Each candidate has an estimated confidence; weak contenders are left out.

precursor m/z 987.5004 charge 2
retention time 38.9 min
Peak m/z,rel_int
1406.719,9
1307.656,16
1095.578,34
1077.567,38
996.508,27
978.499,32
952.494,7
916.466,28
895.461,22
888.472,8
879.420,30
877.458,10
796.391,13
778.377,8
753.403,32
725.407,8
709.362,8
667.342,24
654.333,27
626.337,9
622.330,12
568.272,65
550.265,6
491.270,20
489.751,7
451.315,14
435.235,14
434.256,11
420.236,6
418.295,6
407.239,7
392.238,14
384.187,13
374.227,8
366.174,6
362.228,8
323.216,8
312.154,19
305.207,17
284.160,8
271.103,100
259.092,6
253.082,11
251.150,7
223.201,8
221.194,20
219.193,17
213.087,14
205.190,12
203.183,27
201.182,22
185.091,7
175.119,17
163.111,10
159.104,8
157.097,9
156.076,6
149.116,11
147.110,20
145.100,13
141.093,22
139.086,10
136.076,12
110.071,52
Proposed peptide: [+304.2054]-STESSVTVPDVPSIHD
Certainty: very high
Mods: an iTRAQ 8-plex tag on the N-terminus | Backbone bonds with an ion: 11 of 15 | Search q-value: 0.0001 | Cleavage: one end was not made by the enzyme | Stretches of unproven order: T2-E3, P9-D10, P12-S13, H15-D16
Interpreted peaks: 271.10 = y2+; 384.19 = y3+; 568.27 = y5+; 667.34 = y6+; 879.42 = y8+; 978.50 = y9+; 489.75 = y9++; 392.24 = b1+; 622.33 = b3+; 709.36 = b4+; 796.39 = b5+; 895.46 = b6+; 996.51 = b7+; 1095.58 = b8+; 1307.66 = b10+; 1406.72 = b11+; 366.17 = y3-H2O+; 550.27 = y5-H2O+; 778.38 = b5-H2O+; 877.46 = b6-H2O+; 1077.57 = b8-H2O+; 157.10 = PS-CO internal; 185.09 = PS internal; 213.09 = PD internal; 251.15 = IH internal; 284.16 = VPS internal; 312.15 = VPD internal; 435.24 = PSIH internal; 110.07 = imm(H)

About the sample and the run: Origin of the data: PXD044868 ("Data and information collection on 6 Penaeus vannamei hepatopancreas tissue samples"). The sample was sourced from Penaeus vannamei. Sample details: material: hepatopancreas; treatment: white spot syndrome virus infection; time: 12 h post infection. Enzyme used for proteolysis: trypsin. Spectra from Q Exactive HF.